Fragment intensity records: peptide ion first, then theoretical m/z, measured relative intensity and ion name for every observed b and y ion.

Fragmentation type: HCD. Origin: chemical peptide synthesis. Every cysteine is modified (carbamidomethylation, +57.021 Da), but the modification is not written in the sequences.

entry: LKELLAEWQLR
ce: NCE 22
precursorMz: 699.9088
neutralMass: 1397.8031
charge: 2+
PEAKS
m/z=242.186, I=71 = b2
m/z=288.203, I=13 = y2
m/z=371.229, I=40 = b3
m/z=416.262, I=16 = y3
m/z=484.313, I=36 = b4
m/z=597.397, I=61 = b5
m/z=602.341, I=37 = y4
m/z=643.367, I=37 = y10++
m/z=668.434, I=29 = b6
m/z=731.383, I=45 = y5
m/z=797.477, I=18 = b7
m/z=802.421, I=100 = y6
m/z=915.505, I=51 = y7
m/z=983.556, I=6 = b8
m/z=1028.589, I=32 = y8
m/z=1111.615, I=4 = b9
m/z=1157.631, I=75 = y9
m/z=1224.699, I=7 = b10

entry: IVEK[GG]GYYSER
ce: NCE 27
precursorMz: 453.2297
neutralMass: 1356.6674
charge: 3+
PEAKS
m/z=175.119, I=12 = y1
m/z=196.100, I=1 = y3++
m/z=213.160, I=34 = b2
m/z=277.632, I=8 = y4++
m/z=292.674, I=2 = b4++
m/z=304.162, I=8 = y2
m/z=342.202, I=3 = b3
m/z=359.164, I=2 = y5++
m/z=391.194, I=78 = y3
m/z=508.743, I=32 = y7++
m/z=554.257, I=100 = y4
m/z=573.265, I=25 = y8++
m/z=584.340, I=2 = b4
m/z=622.799, I=39 = y9++
m/z=641.362, I=3 = b5
m/z=717.320, I=20 = y5
m/z=774.342, I=84 = y6
m/z=804.425, I=6 = b6
m/z=1016.480, I=10 = y7
m/z=1145.522, I=1 = y8

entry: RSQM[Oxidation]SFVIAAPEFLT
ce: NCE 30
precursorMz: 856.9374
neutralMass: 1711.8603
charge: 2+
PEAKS
m/z=233.150, I=3 = y2
m/z=380.218, I=4 = y3
m/z=426.705, I=11 = b7++
m/z=483.247, I=25 = b8++
m/z=518.766, I=37 = b9++
m/z=554.284, I=17 = b10++
m/z=602.811, I=2 = b11++
m/z=606.313, I=36 = y5
m/z=667.332, I=2 = b12++
m/z=677.350, I=8 = y6
m/z=748.388, I=1 = y7
m/z=753.335, I=5 = b6
m/z=852.403, I=21 = b7
m/z=965.487, I=22 = b8
m/z=1036.524, I=27 = b9
m/z=1107.562, I=100 = b10
m/z=1333.657, I=16 = b12
m/z=1480.725, I=5 = b13

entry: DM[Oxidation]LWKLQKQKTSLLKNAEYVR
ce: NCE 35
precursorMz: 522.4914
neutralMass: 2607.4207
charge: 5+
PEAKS
m/z=175.119, I=90 = y1
m/z=219.129, I=5 = y3++
m/z=263.070, I=80 = b2
m/z=274.187, I=34 = y2
m/z=376.154, I=15 = b3
m/z=437.251, I=100 = y3
m/z=440.238, I=37 = y7++
m/z=474.609, I=5 = y12+++
m/z=496.780, I=34 = y8++
m/z=501.938, I=2 = b12+++
m/z=517.295, I=10 = y13+++
m/z=553.322, I=17 = y9++
m/z=559.993, I=12 = y14+++
m/z=562.233, I=2 = b4
m/z=566.293, I=51 = y4
m/z=596.838, I=46 = y10++
m/z=602.679, I=5 = y15+++
m/z=620.026, I=2 = b15+++
m/z=637.330, I=54 = y5
m/z=640.374, I=24 = y16+++
m/z=647.362, I=24 = y11++
m/z=658.363, I=10 = b10++
m/z=683.072, I=32 = y17+++
m/z=711.409, I=10 = y12++
m/z=745.099, I=12 = y18+++
m/z=751.373, I=56 = y6
m/z=775.438, I=5 = y13++
m/z=839.486, I=5 = y14++
m/z=879.468, I=15 = y7
m/z=992.552, I=5 = y8

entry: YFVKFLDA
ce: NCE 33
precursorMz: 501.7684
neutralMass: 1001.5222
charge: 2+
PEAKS
m/z=205.082, I=45 = y2
m/z=311.139, I=58 = b2
m/z=410.207, I=8 = b3
m/z=457.245, I=3 = b7++
m/z=465.234, I=16 = y4
m/z=538.302, I=5 = b4
m/z=593.329, I=66 = y5
m/z=685.371, I=19 = b5
m/z=692.398, I=100 = y6
m/z=798.455, I=11 = b6
m/z=839.466, I=30 = y7
m/z=913.482, I=8 = b7

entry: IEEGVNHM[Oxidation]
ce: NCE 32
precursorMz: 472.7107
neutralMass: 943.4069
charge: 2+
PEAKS
m/z=166.053, I=12 = y1
m/z=243.134, I=100 = b2
m/z=258.615, I=3 = y4++
m/z=287.126, I=2 = y5++
m/z=303.112, I=65 = y2
m/z=372.177, I=6 = b3
m/z=417.155, I=59 = y3
m/z=516.224, I=10 = y4
m/z=573.245, I=62 = y5
m/z=702.288, I=83 = y6
m/z=831.330, I=56 = y7

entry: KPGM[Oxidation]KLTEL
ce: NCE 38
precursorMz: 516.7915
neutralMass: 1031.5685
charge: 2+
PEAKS
m/z=132.102, I=88 = y1
m/z=226.155, I=47 = b2
m/z=261.145, I=12 = y2
m/z=336.199, I=12 = b6++
m/z=362.192, I=10 = y3
m/z=386.723, I=12 = b7++
m/z=430.212, I=100 = b4
m/z=451.244, I=14 = b8++
m/z=452.744, I=35 = y8++
m/z=558.307, I=27 = b5
m/z=603.371, I=31 = y5
m/z=671.391, I=16 = b6
m/z=772.439, I=12 = b7
m/z=807.428, I=22 = y7
m/z=901.481, I=12 = b8
m/z=904.481, I=59 = y8

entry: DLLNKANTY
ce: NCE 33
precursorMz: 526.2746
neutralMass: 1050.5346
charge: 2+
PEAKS
m/z=182.081, I=71 = y1
m/z=229.118, I=100 = b2
m/z=283.129, I=29 = y2
m/z=328.192, I=1 = b6++
m/z=342.202, I=9 = b3
m/z=412.219, I=3 = y7++
m/z=456.245, I=5 = b4
m/z=584.340, I=4 = b5
m/z=596.304, I=27 = y5
m/z=655.377, I=15 = b6
m/z=710.347, I=72 = y6
m/z=769.420, I=16 = b7
m/z=823.431, I=71 = y7
m/z=870.468, I=7 = b8

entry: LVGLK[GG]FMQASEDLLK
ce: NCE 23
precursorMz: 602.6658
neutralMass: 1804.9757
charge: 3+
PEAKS
m/z=147.113, I=3 = y1
m/z=213.160, I=22 = b2
m/z=260.197, I=1 = y2
m/z=270.181, I=3 = b3
m/z=383.265, I=2 = b4
m/z=452.243, I=4 = y8++
m/z=516.289, I=4 = b8++
m/z=517.763, I=3 = y9++
m/z=551.807, I=3 = b9++
m/z=591.297, I=2 = y10++
m/z=617.350, I=3 = y5
m/z=625.403, I=3 = b5
m/z=704.383, I=13 = y6
m/z=712.366, I=13 = y11++
m/z=768.908, I=4 = y12++
m/z=772.472, I=3 = b6
m/z=775.420, I=17 = y7
m/z=797.419, I=100 = y13++
m/z=846.953, I=12 = y14++
m/z=903.478, I=11 = y8
m/z=1034.519, I=3 = y9
m/z=1181.587, I=3 = y10

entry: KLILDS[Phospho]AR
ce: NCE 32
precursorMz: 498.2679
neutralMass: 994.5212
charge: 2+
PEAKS
m/z=175.119, I=81 = y1
m/z=242.186, I=50 = b2
m/z=246.156, I=85 = y2
m/z=355.270, I=42 = b3
m/z=413.154, I=15 = y3
m/z=468.354, I=12 = b4
m/z=528.181, I=15 = y4
m/z=641.265, I=62 = y5
m/z=754.349, I=100 = y6
m/z=821.417, I=12 = b7
m/z=867.434, I=54 = y7

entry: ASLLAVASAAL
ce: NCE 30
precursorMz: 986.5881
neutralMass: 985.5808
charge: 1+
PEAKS
m/z=203.139, I=7 = y2
m/z=272.160, I=27 = b3
m/z=385.245, I=66 = b4
m/z=456.282, I=100 = b5
m/z=555.350, I=71 = b6
m/z=626.387, I=34 = b7
m/z=713.419, I=11 = b8
m/z=784.456, I=10 = b9
m/z=855.493, I=12 = b10

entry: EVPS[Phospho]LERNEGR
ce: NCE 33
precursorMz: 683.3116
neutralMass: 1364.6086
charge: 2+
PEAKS
m/z=175.119, I=33 = y1
m/z=229.118, I=24 = b2
m/z=232.140, I=100 = y2
m/z=316.167, I=29 = y5++
m/z=380.688, I=21 = y6++
m/z=437.230, I=44 = y7++
m/z=475.226, I=21 = y4
m/z=569.256, I=18 = y9++
m/z=631.327, I=18 = y5

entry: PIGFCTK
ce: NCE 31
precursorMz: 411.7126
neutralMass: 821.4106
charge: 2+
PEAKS
m/z=147.113, I=6 = y1
m/z=211.144, I=10 = b2
m/z=248.160, I=17 = y2
m/z=268.166, I=4 = b3
m/z=408.191, I=29 = y3
m/z=415.234, I=2 = b4
m/z=555.260, I=9 = y4
m/z=612.281, I=100 = y5
m/z=725.365, I=55 = y6

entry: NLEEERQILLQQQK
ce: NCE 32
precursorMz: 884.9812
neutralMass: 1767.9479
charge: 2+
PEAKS
m/z=147.113, I=18 = y1
m/z=228.134, I=21 = b2
m/z=275.171, I=27 = y2
m/z=357.177, I=9 = b3
m/z=403.230, I=24 = y3
m/z=450.215, I=9 = b7++
m/z=506.757, I=15 = b8++
m/z=531.289, I=33 = y4
m/z=563.299, I=12 = b9++
m/z=577.854, I=6 = y9++
m/z=642.375, I=12 = y10++
m/z=644.373, I=39 = y5
m/z=683.870, I=3 = b11++
m/z=706.896, I=9 = y11++
m/z=747.899, I=6 = b12++
m/z=757.457, I=24 = y6
m/z=771.363, I=15 = b6
m/z=811.928, I=6 = b13++
m/z=827.960, I=6 = y13++
m/z=870.541, I=6 = y7
m/z=899.422, I=21 = b7
m/z=998.599, I=3 = y8
m/z=1012.506, I=52 = b8
m/z=1125.590, I=91 = b9
m/z=1154.700, I=6 = y9
m/z=1238.674, I=100 = b10
m/z=1283.743, I=6 = y10
m/z=1366.733, I=79 = b11
m/z=1412.786, I=6 = y11
m/z=1494.791, I=39 = b12
m/z=1541.828, I=9 = y12
m/z=1622.850, I=12 = b13